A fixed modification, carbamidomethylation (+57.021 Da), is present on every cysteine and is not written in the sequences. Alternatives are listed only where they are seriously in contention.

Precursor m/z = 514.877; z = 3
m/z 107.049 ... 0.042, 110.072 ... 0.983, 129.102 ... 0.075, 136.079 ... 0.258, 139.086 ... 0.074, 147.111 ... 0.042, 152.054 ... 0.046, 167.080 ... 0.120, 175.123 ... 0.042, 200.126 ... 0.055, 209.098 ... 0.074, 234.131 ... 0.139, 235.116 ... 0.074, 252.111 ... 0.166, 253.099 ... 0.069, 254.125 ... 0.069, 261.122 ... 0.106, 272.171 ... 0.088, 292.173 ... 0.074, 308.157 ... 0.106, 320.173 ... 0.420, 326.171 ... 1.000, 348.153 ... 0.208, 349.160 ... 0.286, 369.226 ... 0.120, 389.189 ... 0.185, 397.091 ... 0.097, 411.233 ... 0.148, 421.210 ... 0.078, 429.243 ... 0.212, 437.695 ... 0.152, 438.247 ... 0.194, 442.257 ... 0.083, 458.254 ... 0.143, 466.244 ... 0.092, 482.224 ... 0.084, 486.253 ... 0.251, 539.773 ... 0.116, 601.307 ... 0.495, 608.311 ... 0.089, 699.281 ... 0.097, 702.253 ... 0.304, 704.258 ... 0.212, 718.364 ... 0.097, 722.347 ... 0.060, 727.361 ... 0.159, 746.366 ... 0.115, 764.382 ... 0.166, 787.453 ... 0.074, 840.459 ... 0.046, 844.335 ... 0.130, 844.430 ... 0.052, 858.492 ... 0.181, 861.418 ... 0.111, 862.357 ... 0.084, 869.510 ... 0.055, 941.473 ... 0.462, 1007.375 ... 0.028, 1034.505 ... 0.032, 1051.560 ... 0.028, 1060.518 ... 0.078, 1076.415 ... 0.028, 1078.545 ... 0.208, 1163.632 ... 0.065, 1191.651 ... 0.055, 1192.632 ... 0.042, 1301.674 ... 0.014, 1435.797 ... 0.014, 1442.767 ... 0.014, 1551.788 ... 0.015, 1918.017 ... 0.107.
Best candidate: RYS[+79.9663]PPYYS[+79.9663]PPR
Conf.: 0.98
PTMs: phosphorylation on S3 and phosphorylation on S8; Matched intensity: 26%; Backbone bonds with an ion: 5 of 10; Residues the ladder does not order: R1-Y2, S3-P5, Y7-S8, P10-R11
What each peak is: 272.171 is y2, 292.173 is a2, 320.173 is b2, 369.226 is y3, 389.189 is b3-H3PO4, 438.247 is y4-H3PO4, 482.224 is precursor-H3PO4+++, 486.253 is b4-H3PO4, 601.307 is y5-H3PO4, 699.281 is y5, 746.366 is b6-H3PO4, 764.382 is y6-H3PO4, 844.335 is b6, 861.418 is y7-H3PO4, 862.357 is y6, 1076.415 is b8-H3PO4

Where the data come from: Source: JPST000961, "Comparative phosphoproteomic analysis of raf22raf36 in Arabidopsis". The biological material was derived from Arabidopsis thaliana. Phosphopeptide-enriched protein digests from Arabidopsis plants analysed by LC-MS/MS on a TripleTOF 5600. Digested with trypsin. Data were collected on TripleTOF 5600.